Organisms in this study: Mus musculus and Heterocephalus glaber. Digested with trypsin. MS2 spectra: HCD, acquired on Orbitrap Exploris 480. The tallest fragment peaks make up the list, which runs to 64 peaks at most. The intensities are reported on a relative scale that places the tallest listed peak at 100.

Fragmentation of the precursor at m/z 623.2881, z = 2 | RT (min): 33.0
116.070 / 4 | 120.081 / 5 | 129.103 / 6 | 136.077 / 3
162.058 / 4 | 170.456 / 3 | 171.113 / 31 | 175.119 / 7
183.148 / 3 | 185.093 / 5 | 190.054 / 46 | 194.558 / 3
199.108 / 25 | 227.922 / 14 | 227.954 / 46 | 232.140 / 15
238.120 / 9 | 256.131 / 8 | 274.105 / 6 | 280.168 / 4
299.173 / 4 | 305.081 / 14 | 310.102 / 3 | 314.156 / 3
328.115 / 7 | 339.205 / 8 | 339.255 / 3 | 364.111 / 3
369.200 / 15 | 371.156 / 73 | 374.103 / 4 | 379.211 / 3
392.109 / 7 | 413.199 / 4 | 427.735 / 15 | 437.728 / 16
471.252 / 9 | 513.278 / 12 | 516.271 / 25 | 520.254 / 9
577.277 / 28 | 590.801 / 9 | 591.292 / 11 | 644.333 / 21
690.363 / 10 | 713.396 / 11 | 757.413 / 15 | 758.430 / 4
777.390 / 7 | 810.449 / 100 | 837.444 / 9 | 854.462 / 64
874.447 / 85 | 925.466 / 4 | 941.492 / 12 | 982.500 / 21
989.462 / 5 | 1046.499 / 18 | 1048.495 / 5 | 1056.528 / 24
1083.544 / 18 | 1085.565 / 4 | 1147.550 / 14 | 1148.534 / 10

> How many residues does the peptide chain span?
Number of residues: 10.

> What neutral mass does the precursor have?
That works out to 1244.562 Da: (m/z − 1.00728) × 2.

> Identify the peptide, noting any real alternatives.
1) [Acetyl]-M[Oxidation]DSPLQFHGR | confident

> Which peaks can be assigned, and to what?
- 120.081: imm. F
- 162.058: a1+
- 175.119: y1+
- 190.054: b1+
- 232.140: y2+
- 305.081: b2+
- 314.156: y5-NH3++
- 328.115: b3-CH4SO+
- 339.205: PLQ internal
- 364.111: a3+
- 369.200: y3+
- 374.103: b3-H2O+
- 379.211: y6++
- 392.109: b3+
- 427.735: y7++
- 471.252: y8++
- 516.271: y4+
- 520.254: y9-NH3++
- 591.292: precursor-CH4SO++
- 644.333: y5+
- 757.413: y6+
- 837.444: y7-NH3+
- 854.462: y7+
- 941.492: y8+
- 1056.528: y9+

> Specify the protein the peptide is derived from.
Peroxisomal multifunctional enzyme type 2 (HSD17B4, A0A0P6JHI0, Heterocephalus glaber), residues 1 to 10; number of other genes with the same peptide: 1.

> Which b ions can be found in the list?
b1, b2 and b3.

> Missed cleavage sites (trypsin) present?
Missed sites: 0.

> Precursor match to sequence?
Referenced to the computed m/z of 623.2877, the error is +0.7 ppm.